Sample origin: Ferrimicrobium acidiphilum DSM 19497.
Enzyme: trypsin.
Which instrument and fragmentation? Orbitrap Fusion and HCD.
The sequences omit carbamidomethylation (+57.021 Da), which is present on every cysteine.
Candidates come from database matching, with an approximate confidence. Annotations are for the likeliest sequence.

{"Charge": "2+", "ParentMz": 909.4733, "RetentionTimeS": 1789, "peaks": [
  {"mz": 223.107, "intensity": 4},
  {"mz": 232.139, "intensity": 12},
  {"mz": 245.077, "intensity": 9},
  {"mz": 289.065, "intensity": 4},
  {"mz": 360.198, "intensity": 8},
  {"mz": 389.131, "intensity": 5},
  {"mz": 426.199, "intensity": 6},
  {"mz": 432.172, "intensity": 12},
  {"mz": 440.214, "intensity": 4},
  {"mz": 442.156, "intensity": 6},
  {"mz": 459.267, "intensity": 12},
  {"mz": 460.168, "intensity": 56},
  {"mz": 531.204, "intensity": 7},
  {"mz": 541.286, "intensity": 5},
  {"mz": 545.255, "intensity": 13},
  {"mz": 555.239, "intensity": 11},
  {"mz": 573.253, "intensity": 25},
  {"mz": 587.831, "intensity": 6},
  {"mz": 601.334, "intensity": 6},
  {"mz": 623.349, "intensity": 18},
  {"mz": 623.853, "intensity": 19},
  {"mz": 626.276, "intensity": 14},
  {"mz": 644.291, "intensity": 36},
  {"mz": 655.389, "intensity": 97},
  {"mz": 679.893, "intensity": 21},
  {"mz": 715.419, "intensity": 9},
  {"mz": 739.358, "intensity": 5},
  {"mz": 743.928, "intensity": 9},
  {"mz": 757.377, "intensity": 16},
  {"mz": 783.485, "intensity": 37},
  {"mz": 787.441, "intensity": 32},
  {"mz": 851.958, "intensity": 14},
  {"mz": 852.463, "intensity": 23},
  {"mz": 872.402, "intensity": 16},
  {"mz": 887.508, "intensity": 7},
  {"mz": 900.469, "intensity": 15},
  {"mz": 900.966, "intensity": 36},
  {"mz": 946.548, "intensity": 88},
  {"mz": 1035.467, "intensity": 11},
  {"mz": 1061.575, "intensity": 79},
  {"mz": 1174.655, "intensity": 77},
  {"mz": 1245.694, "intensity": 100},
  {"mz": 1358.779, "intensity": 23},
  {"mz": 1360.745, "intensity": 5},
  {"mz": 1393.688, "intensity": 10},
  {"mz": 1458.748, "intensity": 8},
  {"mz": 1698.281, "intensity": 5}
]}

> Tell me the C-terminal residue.
R, that is, arginine.

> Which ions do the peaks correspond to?
- y2 +GR, 232.139
- y3 +Q, 360.198
- y4 +V, 459.267
- y6 +PV, 655.389
- y7 +K, 783.485
- y8 +Y, 946.548
- y9 +D, 1061.575
- y10 +L, 1174.655
- y10^2+, 587.831
- y11 +A, 1245.694
- y11^2+, 623.349
- y12 +I, 1358.779
- y12^2+, 679.893
- y13^2+ +A, 715.419
- y14^2+ +G, 743.928
- y15^2+ +S, 787.441
- y16^2+ +E, 851.958
- b2 +DE, 245.077
- b4 +SG, 389.131
- b5 +A, 460.168
- b6 +I, 573.253
- b7 +A, 644.291
- b8 +L, 757.377
- b9 +D, 872.402
- b10 +Y, 1035.467
- b14, 1458.748
- b5-18, 442.156
- b6-18, 555.239
- b7-18, 626.276
- b8-18, 739.358
- a5, 432.172
- a6, 545.255
- precursor-18^2+, 900.469
- precursor-17^2+, 900.966
- y11^2+ iso1, 623.853
- y16^2+ iso1, 852.463

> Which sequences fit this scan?
DESGAIALDYKPVVQGR
Reliability: 99%

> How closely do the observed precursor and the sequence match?
We calculate m/z 909.4732, so the error is +0.1 ppm.